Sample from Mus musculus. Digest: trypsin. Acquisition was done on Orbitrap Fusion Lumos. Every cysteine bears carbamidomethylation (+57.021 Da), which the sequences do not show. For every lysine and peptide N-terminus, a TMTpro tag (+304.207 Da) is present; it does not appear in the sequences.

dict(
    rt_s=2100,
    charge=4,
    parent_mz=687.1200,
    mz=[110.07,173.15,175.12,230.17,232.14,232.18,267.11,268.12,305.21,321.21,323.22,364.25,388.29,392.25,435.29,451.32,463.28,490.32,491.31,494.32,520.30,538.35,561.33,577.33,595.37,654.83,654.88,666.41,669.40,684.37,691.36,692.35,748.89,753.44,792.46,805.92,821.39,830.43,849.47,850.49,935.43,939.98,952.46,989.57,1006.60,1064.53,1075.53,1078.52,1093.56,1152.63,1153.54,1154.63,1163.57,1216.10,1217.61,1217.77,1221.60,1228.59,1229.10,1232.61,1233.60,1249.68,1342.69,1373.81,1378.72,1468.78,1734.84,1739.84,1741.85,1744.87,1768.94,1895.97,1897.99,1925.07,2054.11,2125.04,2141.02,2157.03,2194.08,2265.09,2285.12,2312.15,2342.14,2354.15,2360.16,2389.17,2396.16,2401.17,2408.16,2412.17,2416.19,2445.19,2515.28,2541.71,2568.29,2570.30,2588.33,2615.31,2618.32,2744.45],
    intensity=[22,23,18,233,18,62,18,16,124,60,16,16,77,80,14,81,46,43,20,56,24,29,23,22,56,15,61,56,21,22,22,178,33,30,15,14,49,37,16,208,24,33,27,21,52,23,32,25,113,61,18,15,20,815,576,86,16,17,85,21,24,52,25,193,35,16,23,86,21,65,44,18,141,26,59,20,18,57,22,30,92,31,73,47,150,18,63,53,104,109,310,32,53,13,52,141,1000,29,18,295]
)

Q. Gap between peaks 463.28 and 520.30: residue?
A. The gap amounts to 57.02; the matching residue is glycine (G) at residue mass 57.02.

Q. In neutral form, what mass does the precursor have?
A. (m/z − 1.00728) × 4 = 2744.451 Da.

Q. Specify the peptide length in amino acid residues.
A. It contains 18 residues.

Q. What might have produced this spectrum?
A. SAGGDENKENERPSAGSK
Assignment confidence: confident

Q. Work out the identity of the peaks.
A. 305.21 tag ion, 364.25 a1, 392.25 b1, 435.29 a2, 451.32 y1, 463.28 b2, 520.30 b3, 538.35 y2, 577.33 b4, 595.37 y3, 666.41 y4, 684.37 b8++, 692.35 b5, 748.89 b9++, 753.44 y5, 805.92 b10++, 821.39 b6, 850.49 y6, 935.43 b7, 989.57 y7-NH3, 1006.60 y7, 1249.68 y9, 1378.72 y10, 1895.97 b12, 1925.07 y12, 2054.11 y13

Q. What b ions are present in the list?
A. b1, b2, b3, b4, b5, b6, b7, b8, b9, b10 and b12.

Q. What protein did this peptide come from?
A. Signal recognition particle subunit SRP68 (Srp68, Q8BMA6), residues 31 to 48.

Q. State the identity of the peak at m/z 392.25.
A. What appears at m/z 392.25 is b1, namely the first residue (S), charge 1+.

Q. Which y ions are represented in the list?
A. y1, y2, y3, y4, y5, y6, y7, y9, y10, y12 and y13.